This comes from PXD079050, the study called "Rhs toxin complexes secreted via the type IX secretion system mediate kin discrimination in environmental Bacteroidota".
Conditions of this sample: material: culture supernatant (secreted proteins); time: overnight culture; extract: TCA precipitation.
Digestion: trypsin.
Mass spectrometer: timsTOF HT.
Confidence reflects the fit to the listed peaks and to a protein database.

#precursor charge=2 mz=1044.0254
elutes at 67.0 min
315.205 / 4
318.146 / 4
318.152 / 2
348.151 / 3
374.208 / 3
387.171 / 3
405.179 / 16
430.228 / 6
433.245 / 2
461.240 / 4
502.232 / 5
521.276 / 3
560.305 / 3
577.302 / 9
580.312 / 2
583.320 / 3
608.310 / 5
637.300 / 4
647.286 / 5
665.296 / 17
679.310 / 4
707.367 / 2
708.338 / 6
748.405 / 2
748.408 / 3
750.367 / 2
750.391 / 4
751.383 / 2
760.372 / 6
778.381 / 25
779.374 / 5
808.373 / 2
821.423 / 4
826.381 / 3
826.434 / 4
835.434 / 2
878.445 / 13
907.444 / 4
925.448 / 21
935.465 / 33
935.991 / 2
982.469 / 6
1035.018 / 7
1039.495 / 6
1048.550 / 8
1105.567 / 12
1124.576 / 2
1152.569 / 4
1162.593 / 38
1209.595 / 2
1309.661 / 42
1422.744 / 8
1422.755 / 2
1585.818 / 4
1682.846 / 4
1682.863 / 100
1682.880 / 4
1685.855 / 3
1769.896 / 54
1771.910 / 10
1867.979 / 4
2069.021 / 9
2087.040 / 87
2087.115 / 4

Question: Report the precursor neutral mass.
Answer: The calculation (m/z − 1.00728) × 2 returns 2086.036 Da.

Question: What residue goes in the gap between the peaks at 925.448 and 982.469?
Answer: The gap comes to 57.021. The residue that fits is glycine (G), residue mass 57.021.

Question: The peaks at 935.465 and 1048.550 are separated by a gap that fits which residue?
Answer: Here the gap is 113.085, a match for leucine or isoleucine (L/I) with its residue mass of 113.084.

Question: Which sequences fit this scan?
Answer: SMVSPYIFGGIGGLMFDAPK [0.99]

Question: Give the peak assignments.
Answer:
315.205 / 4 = y3
318.146 / 4 = b3
318.152 / 2 = ?
348.151 / 3 = ?
374.208 / 3 = PYI internal
387.171 / 3 = b4-18
405.179 / 16 = b4
430.228 / 6 = y4
433.245 / 2 = ?
461.240 / 4 = SPYI internal
502.232 / 5 = b5
521.276 / 3 = PYIF internal
560.305 / 3 = ?
577.302 / 9 = y5
580.312 / 2 = ?
583.320 / 3 = ?
608.310 / 5 = ?
637.300 / 4 = a6
647.286 / 5 = b6-18
665.296 / 17 = b6
679.310 / 4 = ?
707.367 / 2 = ?
708.338 / 6 = y6
748.405 / 2 = ?
748.408 / 3 = ?
750.367 / 2 = ?
750.391 / 4 = ?
751.383 / 2 = ?
760.372 / 6 = b7-18
778.381 / 25 = b7
779.374 / 5 = ?
808.373 / 2 = ?
821.423 / 4 = y7
826.381 / 3 = ?
826.434 / 4 = ?
835.434 / 2 = ?
878.445 / 13 = y8
907.444 / 4 = b8-18
925.448 / 21 = b8
935.465 / 33 = y9
935.991 / 2 = ?
982.469 / 6 = b9
1035.018 / 7 = precursor-18^2
1039.495 / 6 = b10
1048.550 / 8 = y10
1105.567 / 12 = y11
1124.576 / 2 = a11
1152.569 / 4 = b11
1162.593 / 38 = y12
1209.595 / 2 = b12
1309.661 / 42 = y13
1422.744 / 8 = y14
1422.755 / 2 = ?
1585.818 / 4 = y15
1682.846 / 4 = ?
1682.863 / 100 = y16
1682.880 / 4 = ?
1685.855 / 3 = ?
1769.896 / 54 = y17
1771.910 / 10 = ?
1867.979 / 4 = ?
2069.021 / 9 = ?
2087.040 / 87 = precursor
2087.115 / 4 = ?